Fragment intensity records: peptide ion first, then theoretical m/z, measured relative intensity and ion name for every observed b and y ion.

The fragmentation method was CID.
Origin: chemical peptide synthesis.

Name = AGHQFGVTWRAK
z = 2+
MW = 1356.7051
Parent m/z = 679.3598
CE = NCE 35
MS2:
266.125,14(b3+) 374.251,4(y3+) 394.183,14(b4+) 399.698,1(b8++) 541.252,20(b5+)
546.801,9(y9++) 560.330,11(y4+) 570.789,18(b10++) 598.273,9(b6+) 606.307,37(b11++)
615.331,100(y10++) 643.841,10(y11++) 661.378,79(y5+) 697.342,16(b7+) 760.446,4(y6+)
798.389,7(b8+) 817.468,38(y7+) 964.536,47(y8+) 984.469,6(b9+) 1092.595,24(y9+)
1140.570,2(b10+) 1211.607,7(b11+) 1229.654,3(y10+)

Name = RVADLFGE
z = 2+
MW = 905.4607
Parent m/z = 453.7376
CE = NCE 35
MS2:
148.060,10(y1+) 205.082,49(y2+) 327.214,3(b3+) 352.150,24(y3+) 380.211,10(b7++)
442.241,5(b4+) 465.234,2(y4+) 555.325,30(b5+) 580.261,3(y5+) 702.393,100(b6+)
759.415,31(b7+)

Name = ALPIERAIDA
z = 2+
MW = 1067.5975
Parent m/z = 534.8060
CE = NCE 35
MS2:
185.128,1(b2+) 205.082,3(y2+) 432.769,3(b8++) 442.745,100(y8++) 490.282,5(b9++)
499.287,1(y9++) 674.347,1(y6+) 680.409,1(b6+) 751.446,1(b7+) 864.530,10(b8+)
884.484,10(y8+)

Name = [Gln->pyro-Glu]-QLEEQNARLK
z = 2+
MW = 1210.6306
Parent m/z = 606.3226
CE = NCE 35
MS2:
225.123,24(b2+) 260.197,24(y2+) 301.193,1(y5++) 354.166,40(b3+) 365.222,27(y6++)
416.298,57(y3+) 429.743,59(y7++) 476.728,17(b8++) 483.209,31(b4+) 487.335,69(y4+)
494.265,44(y8++) 533.270,2(b9++) 550.807,2(y9++) 601.378,51(y5+) 611.267,4(b5+)
725.310,17(b6+) 729.437,100(y6+) 796.347,32(b7+) 858.479,36(y7+) 952.448,83(b8+)
987.522,4(y8+) 1065.532,80(b9+)

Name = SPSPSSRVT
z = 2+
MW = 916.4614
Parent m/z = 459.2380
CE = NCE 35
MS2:
185.092,36(b2+) 219.134,1(y2+) 272.124,16(b3+) 323.680,21(y6++) 350.175,2(b7++)
367.196,100(y7++) 369.177,1(b4+) 375.235,2(y3+) 399.709,31(b8++) 415.722,16(y8++)
549.299,15(y5+) 646.352,80(y6+) 699.342,2(b7+) 733.384,36(y7+) 798.410,5(b8+)

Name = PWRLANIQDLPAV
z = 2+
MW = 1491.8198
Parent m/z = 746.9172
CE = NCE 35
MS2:
286.176,28(y3+) 369.706,2(b6++) 399.260,8(y4+) 440.240,7(b3+) 490.277,2(b8++)
514.287,3(y5+) 547.791,20(b9++) 553.325,3(b4+) 604.333,14(b10++) 624.362,11(b5+)
642.346,8(y6+) 652.859,12(b11++) 688.378,30(b12++) 698.391,15(y12++) 738.405,7(b6+)
851.489,18(b7+) 869.473,2(y8+) 979.547,11(b8+) 1053.594,2(y10+) 1094.574,22(b9+)
1207.658,100(b10+) 1209.695,6(y11+)

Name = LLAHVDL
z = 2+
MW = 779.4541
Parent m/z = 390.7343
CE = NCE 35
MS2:
132.102,5(y1+) 227.175,36(b2+) 247.129,6(y2+) 325.187,12(b6++) 334.192,5(y6++)
346.197,3(y3+) 435.271,3(b4+) 483.256,2(y4+) 534.340,7(b5+) 554.293,100(y5+)
649.367,27(b6+) 667.377,15(y6+)

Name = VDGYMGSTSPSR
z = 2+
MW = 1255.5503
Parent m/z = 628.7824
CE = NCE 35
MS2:
215.103,4(b2+) 272.124,5(b3+) 346.172,2(y7++) 359.204,31(y3+) 411.692,2(y8++)
435.187,14(b4+) 446.236,31(y4+) 493.224,1(y9++) 521.735,11(y10++) 547.283,22(y5+)
566.228,25(b5+) 579.248,7(y11++) 634.315,15(y6+) 691.337,100(y7+) 710.281,5(b7+)
811.329,6(b8+) 822.377,80(y8+) 898.361,8(b9+) 985.441,5(y9+) 1042.462,22(y10+)
1082.446,2(b11+) 1157.489,4(y11+)

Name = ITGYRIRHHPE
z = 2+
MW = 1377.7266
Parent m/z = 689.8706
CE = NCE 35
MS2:
245.113,35(y2+) 382.172,13(y3+) 430.759,2(b7++) 472.762,4(y7++) 499.288,3(b8++)
519.231,18(y4+) 554.294,46(y8++) 567.818,100(b9++) 582.805,12(y9++) 591.325,17(b5+)
616.344,22(b10++) 633.329,4(y10++) 675.332,9(y5+) 704.409,4(b6+) 788.416,18(y6+)
860.510,32(b7+) 997.569,12(b8+) 1134.628,3(b9+)

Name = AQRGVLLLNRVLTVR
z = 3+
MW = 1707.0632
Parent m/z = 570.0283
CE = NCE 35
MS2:
175.119,14(y1+) 200.103,3(b2+) 256.651,2(b5++) 274.187,2(y2+) 313.193,2(b6++)
356.204,15(b3+) 369.735,2(b7++) 372.248,6(y6++) 375.235,9(y3+) 413.226,2(b4+)
426.277,2(b8++) 429.269,3(y7++) 483.298,2(b9++) 485.811,6(y8++) 488.319,22(y4+)
512.294,7(b5+) 542.353,17(y9++) 561.349,26(b10++) 587.388,29(y5+) 598.896,26(y10++)
610.883,7(b11++) 625.378,21(b6+) 648.430,9(y11++) 667.425,24(b12++) 676.940,100(y12++)
717.949,46(b13++) 738.462,32(b7+) 754.991,11(y13++) 767.483,78(b14++) 851.546,16(b8+)
965.589,3(b9+)

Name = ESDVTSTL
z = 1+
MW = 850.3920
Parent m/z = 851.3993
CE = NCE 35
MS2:
320.182,1(y3+) 332.109,3(b3+) 421.229,26(y4+) 431.177,19(b4+) 520.298,13(y5+)
532.225,51(b5+) 619.257,53(b6+) 635.325,7(y6+) 720.305,100(b7+) 722.357,4(y7+)